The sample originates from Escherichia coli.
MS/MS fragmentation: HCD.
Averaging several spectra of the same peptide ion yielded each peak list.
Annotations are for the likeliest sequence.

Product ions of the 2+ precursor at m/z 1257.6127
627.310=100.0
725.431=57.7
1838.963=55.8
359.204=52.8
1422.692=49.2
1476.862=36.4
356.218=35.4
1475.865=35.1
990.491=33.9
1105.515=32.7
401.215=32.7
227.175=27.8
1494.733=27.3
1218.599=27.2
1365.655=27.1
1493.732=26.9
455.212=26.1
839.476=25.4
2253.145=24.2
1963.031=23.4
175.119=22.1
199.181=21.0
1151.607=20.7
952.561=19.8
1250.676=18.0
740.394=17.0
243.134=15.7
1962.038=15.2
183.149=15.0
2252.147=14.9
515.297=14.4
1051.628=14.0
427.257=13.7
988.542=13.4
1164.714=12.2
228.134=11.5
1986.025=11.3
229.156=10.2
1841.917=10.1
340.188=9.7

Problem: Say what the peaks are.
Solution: [(175.119, "y1+ +R"), (359.204, "y3+ +PS"), (515.297, "y5+ +GV"), (725.431, "y7+ +PL"), (839.476, "y8+ +N"), (952.561, "y9+ +L"), (1051.628, "y10+ +V"), (1164.714, "y11+ +I"), (1475.865, "y14+ +PVD"), (2252.147, "y21+"), (427.257, "int VDIV"), (1476.862, "y14+ 13C"), (2253.145, "y21+ 13C")]

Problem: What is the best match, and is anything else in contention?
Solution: DM[+15.9949]PYDENGTPVDIVLNPLGVPSR 98%